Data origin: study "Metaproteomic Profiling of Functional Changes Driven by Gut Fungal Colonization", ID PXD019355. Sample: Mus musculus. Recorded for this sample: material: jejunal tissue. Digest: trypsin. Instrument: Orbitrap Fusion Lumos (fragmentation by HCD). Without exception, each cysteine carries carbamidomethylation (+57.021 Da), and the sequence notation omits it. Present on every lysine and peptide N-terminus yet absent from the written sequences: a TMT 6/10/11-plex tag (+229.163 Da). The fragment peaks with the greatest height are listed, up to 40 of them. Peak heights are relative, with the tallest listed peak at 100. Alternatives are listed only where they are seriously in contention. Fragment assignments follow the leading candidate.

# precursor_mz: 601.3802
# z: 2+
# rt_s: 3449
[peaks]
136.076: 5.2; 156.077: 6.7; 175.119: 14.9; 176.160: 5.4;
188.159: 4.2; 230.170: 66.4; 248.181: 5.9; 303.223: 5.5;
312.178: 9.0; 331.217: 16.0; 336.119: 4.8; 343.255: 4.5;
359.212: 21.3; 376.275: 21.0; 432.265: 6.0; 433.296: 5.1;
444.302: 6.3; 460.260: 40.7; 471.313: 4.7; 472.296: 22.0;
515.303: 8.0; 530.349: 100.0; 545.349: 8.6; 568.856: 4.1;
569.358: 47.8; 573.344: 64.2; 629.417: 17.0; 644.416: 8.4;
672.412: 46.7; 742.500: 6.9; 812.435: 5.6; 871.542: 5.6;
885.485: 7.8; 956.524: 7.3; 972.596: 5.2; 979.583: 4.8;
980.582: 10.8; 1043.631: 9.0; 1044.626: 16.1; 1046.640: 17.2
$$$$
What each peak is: y1+ at 376.28; y2+ at 433.30; y3+ at 530.35; y4+ at 629.42; y5+ at 742.50; y6+ at 871.54; b1+ at 331.22; b2+ at 460.26; b3+ at 573.34; b4+ at 672.41; a1+ at 303.22; a2+ at 432.27; a3+ at 545.35; a4+ at 644.42; cleaved tag at 230.17
Call: TEIVPGK
Reliability: firm
PTMs: only the fixed ones
Elemental formula: C49[13C]8H98N10[15N]2O15
Precursor mass error: -2.1 ppm
Intensity explained: 62%
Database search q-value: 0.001
Observed mass: 1200.746 Da
Order taken from the database: none